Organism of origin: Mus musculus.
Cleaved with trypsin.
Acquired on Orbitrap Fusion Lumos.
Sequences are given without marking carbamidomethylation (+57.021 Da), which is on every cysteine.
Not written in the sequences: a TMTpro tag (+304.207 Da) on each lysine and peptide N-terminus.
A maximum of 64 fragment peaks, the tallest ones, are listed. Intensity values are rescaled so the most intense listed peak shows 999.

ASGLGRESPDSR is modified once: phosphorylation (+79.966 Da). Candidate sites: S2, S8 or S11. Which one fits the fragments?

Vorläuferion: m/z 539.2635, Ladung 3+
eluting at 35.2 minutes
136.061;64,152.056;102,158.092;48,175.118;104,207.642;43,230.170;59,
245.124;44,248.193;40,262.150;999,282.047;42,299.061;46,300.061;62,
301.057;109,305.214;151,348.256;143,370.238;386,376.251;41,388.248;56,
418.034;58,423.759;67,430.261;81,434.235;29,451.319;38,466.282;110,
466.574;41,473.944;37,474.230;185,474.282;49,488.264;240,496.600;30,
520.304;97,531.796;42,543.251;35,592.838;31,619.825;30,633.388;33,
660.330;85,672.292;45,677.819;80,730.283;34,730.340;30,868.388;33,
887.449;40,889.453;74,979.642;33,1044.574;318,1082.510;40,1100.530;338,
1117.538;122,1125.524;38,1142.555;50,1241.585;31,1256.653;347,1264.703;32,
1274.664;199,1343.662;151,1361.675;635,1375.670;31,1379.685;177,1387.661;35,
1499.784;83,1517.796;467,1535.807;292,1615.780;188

The peptide is ASGLGRES[Phospho]PDSR, with the modification on S8. Agreement with y(2) at 262.150, y(4) at 474.230 and b(10)++ at 677.819 is found for S8 but not for S11. b(6)++ at 423.759, b(3) at 520.304 and b(4) at 633.388 can be explained by S8 but not by S2.

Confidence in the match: 99%
Marked peaks: 158.092 -> y(1)-NH3 | 175.118 -> y(1) | 245.124 -> y(2)-NH3 | 262.150 -> y(2) | 305.214 -> cleaved tag | 348.256 -> a(1) | 376.251 -> b(1) | 423.759 -> b(6)++ | 474.230 -> y(4) | 520.304 -> b(3) | 543.251 -> y(5)-H3PO4 | 633.388 -> b(4) | 672.292 -> y(6)-H3PO4 | 677.819 -> b(10)++ | 1044.574 -> b(8)-H3PO4 | 1125.524 -> b(8)-NH3 | 1142.555 -> b(8) | 1256.653 -> b(10)-H3PO4 | 1615.780 -> precursor